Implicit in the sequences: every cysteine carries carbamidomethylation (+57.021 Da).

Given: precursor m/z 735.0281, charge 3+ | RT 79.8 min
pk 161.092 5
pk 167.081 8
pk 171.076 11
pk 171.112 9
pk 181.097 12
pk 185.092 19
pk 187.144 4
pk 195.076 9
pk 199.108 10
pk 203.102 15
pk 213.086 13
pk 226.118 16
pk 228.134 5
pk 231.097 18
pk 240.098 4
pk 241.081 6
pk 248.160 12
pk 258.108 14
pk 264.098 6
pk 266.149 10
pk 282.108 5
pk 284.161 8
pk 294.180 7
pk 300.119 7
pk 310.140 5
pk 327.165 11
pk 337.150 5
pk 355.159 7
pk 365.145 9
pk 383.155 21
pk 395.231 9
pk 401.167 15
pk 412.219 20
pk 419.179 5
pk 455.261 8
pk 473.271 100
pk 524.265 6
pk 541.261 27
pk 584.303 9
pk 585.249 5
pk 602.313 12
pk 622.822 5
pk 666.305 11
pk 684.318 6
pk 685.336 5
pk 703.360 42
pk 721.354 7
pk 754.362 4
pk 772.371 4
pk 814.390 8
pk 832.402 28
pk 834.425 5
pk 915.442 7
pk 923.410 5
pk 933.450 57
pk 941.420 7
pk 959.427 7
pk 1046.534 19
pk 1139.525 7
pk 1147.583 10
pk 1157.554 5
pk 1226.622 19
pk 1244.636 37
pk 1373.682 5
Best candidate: ETSTPSVQEPTLTETEPQTK (99%)
Mods: none; Molecular formula: C92H151N23O39; Calculated mass: 2202.0540 Da; Mass error: +3.9 ppm; Explained intensity: 82%; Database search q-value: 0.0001; From protein: Microtubule-associated protein 2 (Map2, P15146); Residues: 422-441; Measured neutral mass: 2202.062 Da
Matched peaks:
248.16  y2
473.27  y4
602.31  y5
703.36  y6
832.40  y7
933.45  y8
1046.53  y9
1147.58  y10
1244.64  y11
622.82  y11²⁺
1373.68  y12
231.10  b2
419.18  b4
959.43  b9
455.26  y4-H2O
228.13  y4-H2O²⁺
584.30  y5-H2O
814.39  y7-H2O
915.44  y8-H2O
1226.62  y11-H2O
213.09  b2-H2O
300.12  b3-H2O
401.17  b4-H2O
585.25  b6-H2O
684.32  b7-H2O
941.42  b9-H2O
1139.53  b11-H2O
203.10  a2
167.08  internal PS-H2O
171.11  internal TP-CO
181.10  internal TP-H2O
185.09  internal PS
199.11  internal TP
226.12  internal PQ
240.10  internal QE-H2O
258.11  internal QE
266.15  internal PSV-H2O
284.16  internal PSV
327.17  internal PQT
337.15  internal QEP-H2O
355.16  internal QEP
412.22  internal PSVQ
541.26  internal PSVQE

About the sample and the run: Species listed for the study: Macaca mulatta and Rattus norvegicus. The sample was digested using trypsin. The mass spectrometer was Q Exactive.